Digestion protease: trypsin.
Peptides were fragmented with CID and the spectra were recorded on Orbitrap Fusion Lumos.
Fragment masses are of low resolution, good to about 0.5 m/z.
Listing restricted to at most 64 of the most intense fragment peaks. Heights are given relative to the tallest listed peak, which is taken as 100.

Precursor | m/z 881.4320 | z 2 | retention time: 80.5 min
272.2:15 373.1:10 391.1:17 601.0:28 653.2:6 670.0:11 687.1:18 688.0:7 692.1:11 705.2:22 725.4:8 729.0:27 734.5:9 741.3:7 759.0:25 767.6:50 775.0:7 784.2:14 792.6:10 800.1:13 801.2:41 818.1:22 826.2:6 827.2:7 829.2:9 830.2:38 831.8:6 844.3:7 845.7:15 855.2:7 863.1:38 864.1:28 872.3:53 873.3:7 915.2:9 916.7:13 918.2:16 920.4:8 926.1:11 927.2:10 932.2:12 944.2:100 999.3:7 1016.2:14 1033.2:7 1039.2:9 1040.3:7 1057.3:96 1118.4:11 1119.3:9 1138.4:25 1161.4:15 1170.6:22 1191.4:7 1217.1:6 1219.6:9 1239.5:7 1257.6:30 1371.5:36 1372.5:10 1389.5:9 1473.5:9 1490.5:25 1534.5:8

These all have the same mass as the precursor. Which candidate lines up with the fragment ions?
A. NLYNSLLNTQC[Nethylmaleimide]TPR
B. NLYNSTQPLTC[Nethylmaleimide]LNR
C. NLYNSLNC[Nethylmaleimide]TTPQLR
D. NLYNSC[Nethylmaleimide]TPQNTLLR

Choose A, NLYNSLLNTQC[Nethylmaleimide]TPR. Matching the b and y ions to the spectrum gives 20 for A, 9 for B, 8 for C and 6 for D.

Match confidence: 0.99
Marked peaks: 272.2 [y2]; 373.1 [y3]; 391.1 [b3]; 601.0 [y4]; 687.1 [b6-H2O]; 688.0 [b6-H2O isotope]; 705.2 [b6]; 729.0 [y5]; 767.6 [y12(2+)]; 800.1 [b7-H2O]; 801.2 [b7-NH3]; 818.1 [b7]; 830.2 [y6]; 872.3 [precursor-H2O(2+)]; 915.2 [b8-NH3]; 932.2 [b8]; 944.2 [y7]; 1016.2 [b9-NH3]; 1033.2 [b9]; 1039.2 [y8-H2O]; 1057.3 [y8]; 1161.4 [b10]; 1170.6 [y9]; 1239.5 [y10-H2O]; 1257.6 [y10]; 1371.5 [y11]; 1389.5 [b11]; 1473.5 [b12-NH3]; 1490.5 [b12]; 1534.5 [y12]